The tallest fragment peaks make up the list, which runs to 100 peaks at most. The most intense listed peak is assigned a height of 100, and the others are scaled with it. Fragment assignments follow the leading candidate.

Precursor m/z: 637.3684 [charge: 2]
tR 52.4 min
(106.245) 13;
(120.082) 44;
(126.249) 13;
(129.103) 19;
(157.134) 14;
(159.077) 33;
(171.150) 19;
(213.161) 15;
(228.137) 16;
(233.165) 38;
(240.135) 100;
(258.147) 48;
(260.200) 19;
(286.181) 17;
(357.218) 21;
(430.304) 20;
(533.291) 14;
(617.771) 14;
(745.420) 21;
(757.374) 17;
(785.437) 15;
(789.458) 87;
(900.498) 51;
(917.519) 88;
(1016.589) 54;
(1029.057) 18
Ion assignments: 129.103: y1-H2O; 159.077: b2; 213.161: int VL; 228.137: int VQ; 240.135: b3-H2O; 258.147: b3; 260.200: y2; 357.218: b4; 430.304: y4; 789.458: y7; 900.498: y8-NH3; 917.519: y8; 1016.589: y9
Hits:
1. ASVVQMVEAVLK | almost certain, 99%
Mods: none
Error: +8.7 ppm
Explained intensity: 69%
Termini: one end was not made by the enzyme
Residues the ladder does not order: A1-S2, M6-E8, A9-V10, L11-K12

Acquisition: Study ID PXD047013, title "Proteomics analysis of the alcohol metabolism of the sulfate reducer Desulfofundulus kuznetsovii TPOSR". The sample was obtained from Desulfofundulus sp. TPOSR. Recorded for this sample: strain: TPOSR (DSM 110707); genome: GCF_011393055.1; material: cells; treatment: lactate (20 mM) as electron donor; time: mid-exponential phase. Digestion of the proteins employed trypsin. Instrument and fragmentation method: Orbitrap Exploris 480, HCD.